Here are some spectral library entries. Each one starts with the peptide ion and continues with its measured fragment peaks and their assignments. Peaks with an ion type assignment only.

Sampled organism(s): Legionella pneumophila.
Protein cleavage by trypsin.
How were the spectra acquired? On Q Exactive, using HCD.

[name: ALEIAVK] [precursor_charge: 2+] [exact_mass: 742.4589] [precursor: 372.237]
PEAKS
102.06 3 [Imm-E]
129.10 11 [y1-18]
130.09 7 [y1-17]
143.12 3 [internal AV-28]
147.11 21 [y1]
157.13 100 [a2]
171.11 2 [internal AV]
185.13 29 [b2]
215.14 8 [internal LE-28]
225.12 2 [internal LE-18]
228.17 2 [y2-18]
243.13 9 [internal LE]
246.18 16 [y2]
284.20 1 [internal IAV]
296.16 8 [b3-18]
314.17 21 [b3]
317.22 15 [y3]
336.72 1 [y6^2+]
356.22 1 [internal LEI]
413.24 5 [internal EIAV]
427.26 2 [b4]
430.30 19 [y4]
541.33 13 [y5-18]
559.35 61 [y5]
672.43 11 [y6]
P(correct): 99%

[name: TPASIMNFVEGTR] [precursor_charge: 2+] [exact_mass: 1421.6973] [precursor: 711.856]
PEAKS
120.08 100 [Imm-F]
141.10 15 [internal PA-28]
169.10 17 [internal PA]
171.11 37 [a2]
173.13 10 [internal SI-28]
175.12 17 [y1]
199.11 41 [b2]
201.12 20 [internal SI]
229.12 9 [internal VE]
247.14 9 [internal FV]
252.13 11 [b3-18]
256.13 13 [internal PAS]
270.14 30 [b3]
333.19 21 [y3]
339.17 26 [b4-18]
357.18 28 [b4]
452.25 16 [b5-18]
462.23 14 [y4]
561.30 16 [y5]
661.33 9 [y12^2+]
708.37 18 [y6]
822.41 39 [y7]
953.45 86 [y8]
1066.54 34 [y9]
1153.57 57 [y10]
1224.60 39 [y11]
P(correct): 99%

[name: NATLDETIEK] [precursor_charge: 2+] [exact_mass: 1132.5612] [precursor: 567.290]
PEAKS
129.10 62 [y1-18]
130.09 14 [y1-17]
147.11 32 [y1]
158.09 100 [a2]
186.09 59 [b2]
258.14 15 [y2-18]
269.12 26 [b3-18]
276.16 15 [y2]
287.13 14 [b3]
619.33 21 [y5]
734.36 61 [y6]
847.44 55 [y7]
948.49 73 [y8]
1019.52 22 [y9]
P(correct): 99%

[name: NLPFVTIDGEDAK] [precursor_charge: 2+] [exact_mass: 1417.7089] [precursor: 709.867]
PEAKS
102.06 4 [Imm-E]
120.08 25 [Imm-F]
129.10 15 [y1-18]
130.09 6 [y1-17]
147.11 12 [y1]
187.14 7 [internal TI-28]
197.13 6 [internal TI-18]
200.14 100 [a2]
201.12 13 [y2-17]
215.14 8 [internal TI]
217.13 44 [internal PF-28]
218.15 15 [y2]
228.13 20 [b2]
229.12 5 [internal ID]
245.13 62 [internal PF]
325.19 7 [b3]
333.18 4 [y3]
344.20 21 [internal PFV]
445.24 7 [internal PFVT]
519.24 23 [y5]
596.30 10 [y11^2+]
634.27 21 [y6]
747.35 14 [y7]
848.40 43 [y8]
947.47 43 [y9]
1094.54 14 [y10]
1191.59 39 [y11]
P(correct): 90%

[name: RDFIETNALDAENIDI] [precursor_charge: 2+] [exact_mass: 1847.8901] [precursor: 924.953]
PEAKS
102.06 11 [Imm-E]
120.08 78 [Imm-F]
132.10 11 [y1]
159.08 12 [internal DA-28]
187.07 17 [internal DA]
200.14 28 [internal NI-28]
201.09 20 [internal AE]
216.10 16 [internal TN]
226.08 17 [internal EN-18]
228.13 35 [internal NI]
229.12 35 [y2-18]
244.09 34 [internal EN]
247.13 23 [y2]
300.16 18 [internal ALD]
315.13 26 [internal AEN]
316.11 25 [internal DAE]
339.17 11 [internal ENI-18]
343.16 16 [internal NID]
357.18 13 [internal ENI]
419.20 10 [b3]
430.16 24 [internal DAEN]
474.23 20 [b8^2+]
504.29 12 [a4]
530.78 6 [b9^2+]
532.29 44 [b4]
588.29 23 [b10^2+]
623.81 10 [b11^2+]
661.33 59 [b5]
762.38 19 [b6]
801.89 19 [b14^2+]
876.42 34 [b7]
919.46 13 [a8]
947.46 76 [b8]
1032.55 13 [a9]
1060.54 89 [b9]
1175.57 100 [b10]
1246.61 43 [b11]
1375.65 47 [b12]
1489.69 47 [b13]
P(correct): 99%